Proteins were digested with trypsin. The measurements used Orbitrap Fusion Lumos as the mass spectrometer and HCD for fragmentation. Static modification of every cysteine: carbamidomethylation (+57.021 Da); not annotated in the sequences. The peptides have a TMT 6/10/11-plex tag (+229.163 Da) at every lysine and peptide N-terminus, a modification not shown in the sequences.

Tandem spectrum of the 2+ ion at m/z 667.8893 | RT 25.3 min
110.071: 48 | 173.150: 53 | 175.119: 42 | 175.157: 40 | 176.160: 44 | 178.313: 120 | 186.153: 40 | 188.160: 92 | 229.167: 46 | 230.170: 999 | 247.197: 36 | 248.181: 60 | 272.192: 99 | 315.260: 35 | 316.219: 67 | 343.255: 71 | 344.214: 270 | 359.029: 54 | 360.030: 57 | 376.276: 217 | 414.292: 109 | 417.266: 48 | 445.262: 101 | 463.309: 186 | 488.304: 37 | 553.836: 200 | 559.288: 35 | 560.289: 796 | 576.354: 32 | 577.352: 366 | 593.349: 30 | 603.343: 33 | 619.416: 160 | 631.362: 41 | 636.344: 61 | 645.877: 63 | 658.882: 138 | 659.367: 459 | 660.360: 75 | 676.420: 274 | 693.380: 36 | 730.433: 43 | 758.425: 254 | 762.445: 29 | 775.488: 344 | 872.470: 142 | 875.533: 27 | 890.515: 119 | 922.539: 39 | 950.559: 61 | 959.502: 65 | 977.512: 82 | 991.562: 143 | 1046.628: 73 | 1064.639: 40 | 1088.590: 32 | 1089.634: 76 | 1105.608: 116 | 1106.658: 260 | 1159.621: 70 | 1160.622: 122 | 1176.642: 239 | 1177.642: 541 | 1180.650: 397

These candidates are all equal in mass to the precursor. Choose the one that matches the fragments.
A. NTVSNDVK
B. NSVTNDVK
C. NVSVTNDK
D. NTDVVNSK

Choice D (NTDVVNSK). Matched b and y ions per candidate: 7 for A, 5 for B, 5 for C and 13 for D.

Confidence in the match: 0.99
Ion assignments: tag ion = 230.170, a1 = 316.219, b1 = 344.214, y1 = 376.276, a2 = 417.266, b2 = 445.262, y2 = 463.309, b3 = 560.289, y3 = 577.352, parent-H2O 2+ = 658.882, y4 = 676.420, a5 = 730.433, b5 = 758.425, y5 = 775.488, b6 = 872.470, y6 = 890.515, b7 = 959.502, y7 = 991.562